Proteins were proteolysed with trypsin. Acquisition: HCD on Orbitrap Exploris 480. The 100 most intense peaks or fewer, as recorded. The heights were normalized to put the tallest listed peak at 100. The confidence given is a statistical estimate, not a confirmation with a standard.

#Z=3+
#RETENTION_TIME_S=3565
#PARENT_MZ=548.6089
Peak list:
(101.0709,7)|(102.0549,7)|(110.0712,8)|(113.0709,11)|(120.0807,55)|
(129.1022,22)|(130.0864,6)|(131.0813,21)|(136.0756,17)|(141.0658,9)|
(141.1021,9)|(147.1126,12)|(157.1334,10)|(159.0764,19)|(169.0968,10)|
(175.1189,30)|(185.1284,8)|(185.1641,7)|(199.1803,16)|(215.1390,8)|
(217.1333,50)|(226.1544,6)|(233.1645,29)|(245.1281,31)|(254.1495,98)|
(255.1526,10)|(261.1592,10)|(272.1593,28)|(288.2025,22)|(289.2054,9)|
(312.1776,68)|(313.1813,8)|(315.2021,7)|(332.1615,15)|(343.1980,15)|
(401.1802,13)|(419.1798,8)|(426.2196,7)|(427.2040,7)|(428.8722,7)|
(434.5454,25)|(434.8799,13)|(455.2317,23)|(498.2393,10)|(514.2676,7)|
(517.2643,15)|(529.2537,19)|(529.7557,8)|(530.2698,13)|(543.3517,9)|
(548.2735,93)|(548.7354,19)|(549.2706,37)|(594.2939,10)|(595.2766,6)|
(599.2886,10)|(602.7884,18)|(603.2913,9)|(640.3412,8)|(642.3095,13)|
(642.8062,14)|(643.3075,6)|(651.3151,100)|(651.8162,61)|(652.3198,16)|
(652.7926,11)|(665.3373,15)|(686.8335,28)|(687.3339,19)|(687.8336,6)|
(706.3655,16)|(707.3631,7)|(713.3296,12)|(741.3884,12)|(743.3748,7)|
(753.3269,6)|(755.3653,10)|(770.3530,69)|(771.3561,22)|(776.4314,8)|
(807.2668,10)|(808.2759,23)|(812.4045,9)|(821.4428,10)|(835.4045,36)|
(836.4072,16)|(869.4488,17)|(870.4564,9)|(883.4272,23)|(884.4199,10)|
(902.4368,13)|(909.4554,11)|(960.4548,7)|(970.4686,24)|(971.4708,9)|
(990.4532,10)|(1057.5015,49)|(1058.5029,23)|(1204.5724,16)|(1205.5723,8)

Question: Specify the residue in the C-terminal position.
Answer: R (arginine).

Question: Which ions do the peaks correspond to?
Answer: 175.1189 (y1+), 312.1776 (y2+), 427.2040 (y3+), 498.2393 (y4+), 599.2886 (y5+), 713.3296 (y6+), 770.3530 (y7+), 970.4686 (y9+), 1057.5015 (y10+), 529.2537 (y10++), 1204.5724 (y11+), 602.7884 (y11++), 651.3151 (y12++), 686.8335 (y13++), 743.3748 (y14++), 159.0764 (b2+), 272.1593 (b3+), 343.1980 (b4+), 753.3269 (y7-NH3+), 642.3095 (y12-H2O++), 642.8062 (y12-NH3++), 141.0658 (b2-H2O+), 254.1495 (b3-H2O+), 131.0813 (a2+), 315.2021 (a4+), 141.1021 (int. AP-CO), 157.1334 (int. LA-CO), 169.0968 (int. AP), 185.1284 (int. LA), 215.1390 (int. TL), 217.1333 (int. PF-CO), 245.1281 (int. PF), 332.1615 (int. PFS), 110.0712 (Imm-H), 120.0807 (Imm-F), 255.1526 (b3-H2O+ M+1), 313.1813 (y2+ M+1), 529.7557 (y10++ M+1), 603.2913 (y11++ M+1), 643.3075 (y12-NH3++ M+1), 651.8162 (y12++ M+1), 652.3198 (y12++ M+2), 687.3339 (y13++ M+1), 687.8336 (y13++ M+2), 771.3561 (y7+ M+1), 971.4708 (y9+ M+1), 1058.5029 (y10+ M+1), 1205.5723 (y11+ M+1)

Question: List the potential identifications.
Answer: GTLAPFSSIGNTADHR
Confidence: secure
Other possibilities: none
Probable second peptide in the scan: VNYKGTLIDGTEFDSSYKR (4+, m/z 549.03): 640.3412 (y5+), 755.3653 (y6+), 776.4314 (b7+), 902.4368 (y7+)